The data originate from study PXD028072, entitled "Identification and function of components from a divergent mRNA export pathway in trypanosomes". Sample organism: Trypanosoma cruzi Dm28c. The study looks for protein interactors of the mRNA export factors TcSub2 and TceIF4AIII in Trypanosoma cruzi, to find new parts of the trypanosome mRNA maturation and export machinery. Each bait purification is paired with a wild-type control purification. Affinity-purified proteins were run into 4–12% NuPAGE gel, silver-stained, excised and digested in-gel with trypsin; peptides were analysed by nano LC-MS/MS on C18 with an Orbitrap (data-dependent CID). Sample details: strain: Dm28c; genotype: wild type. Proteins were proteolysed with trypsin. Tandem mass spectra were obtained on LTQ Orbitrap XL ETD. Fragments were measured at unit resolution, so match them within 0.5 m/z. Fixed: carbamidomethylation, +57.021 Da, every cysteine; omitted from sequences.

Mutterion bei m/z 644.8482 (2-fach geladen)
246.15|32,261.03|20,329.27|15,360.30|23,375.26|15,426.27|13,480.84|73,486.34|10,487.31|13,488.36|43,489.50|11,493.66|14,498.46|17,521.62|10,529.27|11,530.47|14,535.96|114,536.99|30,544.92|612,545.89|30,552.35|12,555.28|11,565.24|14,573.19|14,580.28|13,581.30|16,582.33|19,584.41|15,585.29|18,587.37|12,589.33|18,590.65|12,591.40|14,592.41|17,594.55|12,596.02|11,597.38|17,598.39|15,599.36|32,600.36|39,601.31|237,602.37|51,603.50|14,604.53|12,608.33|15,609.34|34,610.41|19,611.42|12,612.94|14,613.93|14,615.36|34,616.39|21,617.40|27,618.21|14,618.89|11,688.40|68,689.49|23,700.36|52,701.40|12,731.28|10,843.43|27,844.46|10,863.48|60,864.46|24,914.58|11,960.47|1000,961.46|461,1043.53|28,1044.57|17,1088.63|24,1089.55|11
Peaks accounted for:
246.15,y2
601.31,y5
700.36,y6
863.48,y7
960.47,y8
480.84,y8++
1088.63,y9
544.92,y9++
688.40,b6
1043.53,b9
535.96,y9-H2O++
602.37,y5 iso1
689.49,b6 iso1
701.40,y6 iso1
864.46,y7 iso1
961.46,y8 iso1
1044.57,b9 iso1
1089.55,y9 iso1
Potential peptides:
* TVKPYVPEEAR | 0.99
Formula: C58H93N15O18
Calculated monoisotopic mass: 1287.6823 Da
Error: -0.4 ppm
Matched intensity: 76%
Bonds covered: 6 of 10
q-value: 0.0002
Observed mass: 1287.682 Da